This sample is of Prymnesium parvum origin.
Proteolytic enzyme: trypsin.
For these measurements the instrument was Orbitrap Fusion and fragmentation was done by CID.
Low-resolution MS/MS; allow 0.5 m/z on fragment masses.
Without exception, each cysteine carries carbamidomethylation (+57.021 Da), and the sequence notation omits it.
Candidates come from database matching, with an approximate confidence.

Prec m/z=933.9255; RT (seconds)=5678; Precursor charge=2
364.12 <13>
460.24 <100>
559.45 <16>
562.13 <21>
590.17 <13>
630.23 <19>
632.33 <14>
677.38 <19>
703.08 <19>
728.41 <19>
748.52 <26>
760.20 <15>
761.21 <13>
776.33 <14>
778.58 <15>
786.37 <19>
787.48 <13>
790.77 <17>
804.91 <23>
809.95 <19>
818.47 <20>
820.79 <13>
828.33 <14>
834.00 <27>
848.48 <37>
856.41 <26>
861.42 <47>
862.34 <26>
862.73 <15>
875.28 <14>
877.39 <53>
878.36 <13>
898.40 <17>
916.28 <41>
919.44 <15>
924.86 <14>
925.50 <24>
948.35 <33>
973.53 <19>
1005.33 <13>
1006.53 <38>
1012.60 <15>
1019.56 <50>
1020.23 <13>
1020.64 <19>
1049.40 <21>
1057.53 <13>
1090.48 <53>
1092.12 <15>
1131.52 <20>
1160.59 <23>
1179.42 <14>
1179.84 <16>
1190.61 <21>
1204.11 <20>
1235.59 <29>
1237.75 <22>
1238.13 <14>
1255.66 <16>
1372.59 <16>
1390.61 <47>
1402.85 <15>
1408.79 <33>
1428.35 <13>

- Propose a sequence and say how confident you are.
  1. AELMNAFAAAEADGVDGSK, probability 0.99

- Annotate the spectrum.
    559.45 b5
  562.13 y6
  630.23 b6
  677.38 y7
  748.52 y8
  834.00 y17++
  848.48 b8
  877.39 y9
  878.36 y9 isotope
  919.44 b9
  924.86 p-H2O++
  948.35 y10
  973.53 b10-NH3
  1019.56 y11
  1090.48 y12
  1190.61 b12
  1237.75 y13

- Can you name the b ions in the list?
  b5, b6, b8, b9 and b12.

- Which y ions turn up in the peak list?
  y6, y7, y8, y9, y10, y11, y12, y13 and y17.